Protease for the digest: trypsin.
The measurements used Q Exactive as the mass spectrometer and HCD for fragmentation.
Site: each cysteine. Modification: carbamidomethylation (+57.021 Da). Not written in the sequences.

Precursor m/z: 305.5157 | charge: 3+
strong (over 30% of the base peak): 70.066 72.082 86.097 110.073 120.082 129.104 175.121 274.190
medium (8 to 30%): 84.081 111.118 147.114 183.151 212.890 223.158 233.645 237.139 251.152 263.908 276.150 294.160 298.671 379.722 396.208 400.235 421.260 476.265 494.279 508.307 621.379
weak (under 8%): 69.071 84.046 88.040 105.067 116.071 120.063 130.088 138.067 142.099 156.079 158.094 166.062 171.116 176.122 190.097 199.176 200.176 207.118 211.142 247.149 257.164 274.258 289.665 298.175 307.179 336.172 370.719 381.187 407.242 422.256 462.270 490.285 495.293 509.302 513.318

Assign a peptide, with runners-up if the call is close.
* GVHLSFVR [0.99]

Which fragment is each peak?
  72.082 immonium V
  86.097 immonium L/I
  110.073 immonium H
  120.082 immonium F
  129.104 a2
  158.094 y1-NH3
  175.121 y1
  223.158 internal-HL-CO
  237.139 internal-VH
  247.149 internal-FV
  251.152 internal-HL
  257.164 y2-NH3
  274.190 y2
  276.150 b3-H2O
  294.160 b3
  370.719 y6-H2O++
  379.722 y6++
  407.242 b4
  421.260 y3
  476.265 b5-H2O
  490.285 y4-H2O
  494.279 b5
  621.379 y5